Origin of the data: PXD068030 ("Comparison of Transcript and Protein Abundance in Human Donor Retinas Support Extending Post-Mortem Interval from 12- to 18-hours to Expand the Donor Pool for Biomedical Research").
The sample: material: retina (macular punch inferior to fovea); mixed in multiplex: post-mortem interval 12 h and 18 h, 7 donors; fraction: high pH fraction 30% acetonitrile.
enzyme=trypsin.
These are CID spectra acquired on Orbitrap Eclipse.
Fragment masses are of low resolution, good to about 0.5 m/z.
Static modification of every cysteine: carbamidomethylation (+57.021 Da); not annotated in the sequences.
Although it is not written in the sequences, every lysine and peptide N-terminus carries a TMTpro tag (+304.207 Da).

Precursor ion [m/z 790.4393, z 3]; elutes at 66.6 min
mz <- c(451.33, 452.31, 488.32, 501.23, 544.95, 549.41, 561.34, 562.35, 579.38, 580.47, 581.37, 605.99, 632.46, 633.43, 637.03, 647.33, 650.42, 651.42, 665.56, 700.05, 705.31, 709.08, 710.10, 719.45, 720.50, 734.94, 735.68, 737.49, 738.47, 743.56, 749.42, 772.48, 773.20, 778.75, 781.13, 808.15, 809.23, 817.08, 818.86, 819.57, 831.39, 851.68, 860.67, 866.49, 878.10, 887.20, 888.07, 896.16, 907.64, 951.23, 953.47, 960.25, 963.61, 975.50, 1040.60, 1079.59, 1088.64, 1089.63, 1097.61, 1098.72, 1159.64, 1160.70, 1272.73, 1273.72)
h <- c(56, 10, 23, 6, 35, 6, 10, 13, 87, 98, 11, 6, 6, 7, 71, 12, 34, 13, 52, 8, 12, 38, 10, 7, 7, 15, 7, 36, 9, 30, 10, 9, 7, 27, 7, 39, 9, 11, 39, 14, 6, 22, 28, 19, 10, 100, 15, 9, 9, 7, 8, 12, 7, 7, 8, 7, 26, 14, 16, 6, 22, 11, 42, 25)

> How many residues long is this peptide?
18 amino acid residues.

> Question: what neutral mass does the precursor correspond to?
By the relation M = (m/z − 1.00728) × 3, M is 2368.296 Da.

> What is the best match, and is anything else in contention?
{"SMAGPNLIAIGSSESAQK": "very high, 99%"}

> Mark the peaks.
451.33,y1
452.31,y1+i
549.41,y8²⁺
561.34,y2-H2O
562.35,y2-NH3
579.38,y2
580.47,b9²⁺
605.99,y9²⁺
637.03,b10²⁺
650.42,y3
665.56,b11²⁺
700.05,b12-H2O²⁺
709.08,b12²⁺
719.45,y4-H2O
737.49,y4
738.47,y4+i
743.56,b13-H2O²⁺
808.15,b14-H2O²⁺
817.08,b14²⁺
860.67,b15²⁺
866.49,y5
887.20,b16-H2O²⁺
896.16,b16²⁺
951.23,b17-H2O²⁺
953.47,y6
960.25,b17²⁺
975.50,b7
1040.60,y7
1079.59,y8-H2O
1088.64,b8
1089.63,b8+i
1097.61,y8
1098.72,y8+i
1159.64,b9
1160.70,b9+i
1272.73,b10
1273.72,b10+i

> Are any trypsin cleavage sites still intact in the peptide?
No, none.

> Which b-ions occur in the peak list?
b7, b8, b9, b10, b11, b12, b14, b15, b16 and b17.

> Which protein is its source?
N(G),N(G)-dimethylarginine dimethylaminohydrolase 1 (DDAH1, O94760), residues 179 to 196.

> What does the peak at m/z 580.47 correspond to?
m/z 580.47 is labelled b9²⁺, which refers to the first 9 residues (SMAGPNLIA), charge 2+.